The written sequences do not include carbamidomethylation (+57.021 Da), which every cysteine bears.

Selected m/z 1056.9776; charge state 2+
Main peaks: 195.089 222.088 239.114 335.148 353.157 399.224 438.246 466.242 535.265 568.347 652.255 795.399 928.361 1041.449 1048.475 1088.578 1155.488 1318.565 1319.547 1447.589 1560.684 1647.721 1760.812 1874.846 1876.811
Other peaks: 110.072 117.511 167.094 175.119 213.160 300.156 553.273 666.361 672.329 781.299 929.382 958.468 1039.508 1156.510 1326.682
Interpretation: THNISLEYNIFEGMECR
Reliability: firm
Precursor mass error: +0.1 ppm | Matched intensity: 74% | Bond coverage: 13 of 16 | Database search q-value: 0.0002 | Observed mass: 2111.941 Da | Order taken from the database: T1-H2, G13-E15
Peak labels:
b2	239.114
b3	353.157
y13	1647.721
b4	466.242
y15	1874.846
y10	1318.565
y11	1447.589
y7	928.361
y5	652.255
y14	1760.812
y9	1155.488
y12	1560.684
y2	335.148
b7	795.399
prec-NH3++	1048.475
a4	438.246
b5-H2O	535.265
y8	1041.449
b5	553.273
imm. H	110.072
b6	666.361
y1	175.119
b8	958.468
y6	781.299

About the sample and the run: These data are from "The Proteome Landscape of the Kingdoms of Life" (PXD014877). Peptides were generated by digestion with trypsin. Tandem mass spectra were obtained on Q Exactive by means of HCD fragmentation.